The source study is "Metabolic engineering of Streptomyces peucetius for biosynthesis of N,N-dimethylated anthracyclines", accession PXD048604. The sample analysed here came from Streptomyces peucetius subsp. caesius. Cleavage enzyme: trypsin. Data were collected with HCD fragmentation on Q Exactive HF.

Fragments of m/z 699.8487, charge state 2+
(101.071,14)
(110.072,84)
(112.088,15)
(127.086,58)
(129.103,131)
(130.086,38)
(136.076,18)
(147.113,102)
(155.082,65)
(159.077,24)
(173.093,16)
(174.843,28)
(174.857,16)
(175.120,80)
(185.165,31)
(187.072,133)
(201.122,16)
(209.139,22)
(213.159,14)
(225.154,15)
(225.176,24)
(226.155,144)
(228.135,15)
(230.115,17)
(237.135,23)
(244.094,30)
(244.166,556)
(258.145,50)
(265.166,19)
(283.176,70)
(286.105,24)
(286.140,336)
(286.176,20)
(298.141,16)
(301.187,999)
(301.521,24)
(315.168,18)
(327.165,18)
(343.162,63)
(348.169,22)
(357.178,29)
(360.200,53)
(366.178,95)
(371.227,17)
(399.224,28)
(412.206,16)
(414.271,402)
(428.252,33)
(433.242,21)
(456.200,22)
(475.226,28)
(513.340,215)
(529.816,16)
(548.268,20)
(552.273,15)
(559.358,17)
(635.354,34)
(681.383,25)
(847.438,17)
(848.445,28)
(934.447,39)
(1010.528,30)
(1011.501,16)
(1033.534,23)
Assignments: 147.113 = y1 +K, 433.242 = y4 +NAT, 548.268 = y5 +D, 934.447 = y9, 366.178 = b3 +DLH, 552.273 = b5 +VS, 129.103 = y1-H2O, 130.086 = y1-NH3, 301.187 = y3-H2O, 348.169 = b3-H2O, 201.122 = a2, 286.176 = int VSV, 110.072 = immonium H
Interpretation: DLHVSVEADNATK
ID confidence: high, 99%
Theoretical neutral mass: 1397.6787 Da
Precursor mass error: +3.0 ppm
Share of listed intensity explained: 34%
Bond coverage: 6 of 12